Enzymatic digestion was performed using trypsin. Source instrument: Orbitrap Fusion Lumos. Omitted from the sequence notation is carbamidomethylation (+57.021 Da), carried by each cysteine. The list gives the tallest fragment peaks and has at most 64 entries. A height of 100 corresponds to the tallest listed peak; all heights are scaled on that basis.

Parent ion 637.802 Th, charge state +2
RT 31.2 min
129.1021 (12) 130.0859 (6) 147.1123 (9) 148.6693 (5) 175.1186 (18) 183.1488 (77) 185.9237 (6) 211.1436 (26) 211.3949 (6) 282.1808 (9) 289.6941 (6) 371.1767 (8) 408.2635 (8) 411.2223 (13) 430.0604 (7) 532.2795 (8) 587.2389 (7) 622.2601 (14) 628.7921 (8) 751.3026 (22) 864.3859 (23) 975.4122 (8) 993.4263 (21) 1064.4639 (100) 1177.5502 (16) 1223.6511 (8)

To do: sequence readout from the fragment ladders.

The 2+ precursor ion, m/z 637.802, has neutral mass 1273.589 Da.

From a start of water plus a proton (19.018), the y ions read from the C-terminal end:
y1 175.1186: +156.1008 = R
y 622.2601: +447.1415 = a stretch that the mass alone does not identify
y 751.3026: +129.0425 = E
y 864.3859: +113.0833 = L/I
y 993.4263: +129.0404 = E
y 1064.4639: +71.0376 = A
y 1177.5502: +113.0863 = L/I
From: last y ion; to: whole peptide (MH+); difference: 97.05 = P

The b series is read from the N-terminus and starts from a proton (1.007):
b2 211.1436: +210.1363 = a gap, perhaps L/I + P
b3 282.1808: +71.0372 = A
b4 411.2223: +129.0415 = E

Result: PLAELE[447.1415]R, incomplete where a mass is shown. Read L as L or I.

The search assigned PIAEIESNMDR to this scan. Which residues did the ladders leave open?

SNMD accounts for the 447.1415 gap (calc. 447.142).
The whole peptide comes to 1273.597 Da, against 1273.589 measured.

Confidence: almost certain, 99%
Fragment matches: 175.1186: y1, 183.1488: a2, 211.1436: b2, 282.1808: b3, 411.2223: b4, 622.2601: y5, 751.3026: y6, 864.3859: y7, 975.4122: y8-18, 993.4263: y8, 1064.4639: y9, 1177.5502: y10